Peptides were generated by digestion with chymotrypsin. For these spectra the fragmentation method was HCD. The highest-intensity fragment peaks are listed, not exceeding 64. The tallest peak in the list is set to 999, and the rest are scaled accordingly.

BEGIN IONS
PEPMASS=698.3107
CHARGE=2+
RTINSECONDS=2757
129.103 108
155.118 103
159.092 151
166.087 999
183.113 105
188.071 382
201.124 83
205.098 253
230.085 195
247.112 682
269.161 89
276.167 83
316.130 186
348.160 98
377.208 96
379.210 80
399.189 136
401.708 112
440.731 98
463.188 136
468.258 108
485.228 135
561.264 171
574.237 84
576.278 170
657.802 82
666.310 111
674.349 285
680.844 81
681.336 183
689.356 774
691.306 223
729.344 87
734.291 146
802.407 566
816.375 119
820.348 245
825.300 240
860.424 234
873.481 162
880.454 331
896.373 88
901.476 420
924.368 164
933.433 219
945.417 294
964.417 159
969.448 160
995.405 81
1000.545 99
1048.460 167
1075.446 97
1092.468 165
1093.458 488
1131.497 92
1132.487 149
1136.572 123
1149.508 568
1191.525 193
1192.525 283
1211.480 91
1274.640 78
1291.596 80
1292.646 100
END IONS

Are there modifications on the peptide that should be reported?
Yes, oxidation on M2.

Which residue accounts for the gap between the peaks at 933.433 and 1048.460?
The separation is 115.027, consistent with aspartate (D) at residue mass 115.027.

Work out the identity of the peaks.
205.098 (y1+ +W); 691.306 (y5+); 933.433 (y7+ +LE); 1048.460 (y8+ +D); 1149.508 (y9+ +T); 247.112 (b2+ +VM(+15.99)); 348.160 (b3+ +T); 463.188 (b4+ +D); 820.348 (b7+ +LED); 1191.525 (b10+ +KNE); 316.130 (y2-H2O+); 1131.497 (y9-H2O+); 1132.487 (y9-NH3+); 183.113 (b2-CH4SO+); 399.189 (b4-CH4SO+); 666.310 (precursor-CH4SO++); 159.092 (imm W); 1192.525 (b10+ M+1)

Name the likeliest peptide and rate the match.
  VM(+15.99)TDLEDKNEW, 0.99